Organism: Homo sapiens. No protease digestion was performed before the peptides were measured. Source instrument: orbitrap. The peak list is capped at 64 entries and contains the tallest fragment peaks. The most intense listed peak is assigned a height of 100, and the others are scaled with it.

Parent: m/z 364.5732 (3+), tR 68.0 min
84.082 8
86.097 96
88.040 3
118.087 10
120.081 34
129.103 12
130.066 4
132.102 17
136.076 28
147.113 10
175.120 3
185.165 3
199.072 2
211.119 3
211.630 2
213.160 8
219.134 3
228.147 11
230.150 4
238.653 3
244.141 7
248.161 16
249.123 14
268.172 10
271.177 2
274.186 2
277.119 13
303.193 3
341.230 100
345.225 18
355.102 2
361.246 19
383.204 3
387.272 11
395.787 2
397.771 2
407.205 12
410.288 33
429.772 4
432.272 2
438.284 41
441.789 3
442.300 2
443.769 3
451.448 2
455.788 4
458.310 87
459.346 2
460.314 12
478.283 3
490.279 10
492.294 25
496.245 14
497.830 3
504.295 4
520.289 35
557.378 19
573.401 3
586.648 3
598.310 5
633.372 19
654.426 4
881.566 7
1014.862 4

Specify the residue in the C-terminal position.
That is leucine or isoleucine (L/I).

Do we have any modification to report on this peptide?
No, none to report.

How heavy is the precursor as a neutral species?
Mass (neutral) 1090.698 Da, computed as (m/z − 1.00728) × 3.

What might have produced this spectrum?
ARIPPVAVRL
Chance of being right: 99%

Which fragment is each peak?
m/z 86.097: imm L/I
m/z 132.102: y1
m/z 211.119: b2-NH3
m/z 228.147: b2
m/z 268.172: b5++
m/z 271.177: y2-NH3
m/z 341.230: b3
m/z 387.272: y3
m/z 410.288: a4
m/z 438.284: b4
m/z 458.310: y4
m/z 557.378: y5
m/z 654.426: y6